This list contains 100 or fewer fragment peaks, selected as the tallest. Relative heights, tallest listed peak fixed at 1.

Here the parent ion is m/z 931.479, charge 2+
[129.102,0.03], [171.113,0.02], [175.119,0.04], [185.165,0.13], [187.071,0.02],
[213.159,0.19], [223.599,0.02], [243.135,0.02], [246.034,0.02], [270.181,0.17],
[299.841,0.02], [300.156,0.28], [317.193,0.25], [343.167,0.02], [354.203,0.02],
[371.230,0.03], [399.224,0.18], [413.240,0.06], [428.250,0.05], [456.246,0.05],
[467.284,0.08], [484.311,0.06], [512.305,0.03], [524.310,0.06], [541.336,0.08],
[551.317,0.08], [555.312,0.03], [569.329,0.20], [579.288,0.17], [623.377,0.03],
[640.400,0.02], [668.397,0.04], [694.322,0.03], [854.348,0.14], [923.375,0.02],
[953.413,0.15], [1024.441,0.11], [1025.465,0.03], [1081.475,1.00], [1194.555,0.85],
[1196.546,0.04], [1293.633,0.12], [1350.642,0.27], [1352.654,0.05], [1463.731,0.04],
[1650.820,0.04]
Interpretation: VLGELGVLGAVC[Carbamidomethyl]DFDAAR [99%]
Mods: carbamidomethylation on C12 | Molecular formula: C81H132N22O26S | Calculated mass: 1860.9404 Da | Explained intensity: 87% | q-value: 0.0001 | Taxon: Nitrososphaera viennensis | Precursor neutral mass: 1860.943 Da
Ion assignments: 171.11 internal-LG, 175.12 y1, 185.17 a2, 187.07 internal-GE, 213.16 b2, 243.14 internal-EL, 270.18 b3, 300.16 internal-LGE, 317.19 y3, 371.23 a4, 399.22 b4, 413.24 internal-LGEL, 484.31 a5, 512.31 b5, 541.34 a6, 551.32 b6-H2O, 569.33 b6, 579.29 y5, 640.40 a7, 668.40 b7, 694.32 y6, 854.35 y7, 953.41 y8, 1081.48 y10, 1194.56 y11, 1293.63 y12, 1350.64 y13, 1463.73 y14

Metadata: The material is from Nitrososphaera viennensis EN76. Recorded for this sample: strain: EN76; material: cells; treatment: copper limitation (TETA chelator); time: 13 days; extract: TRIzol protein extract. Protease: trypsin. Instrument: Q Exactive Plus. Peaks come from MaxQuant's processed lists, in which most multiply charged fragments are given as 1+.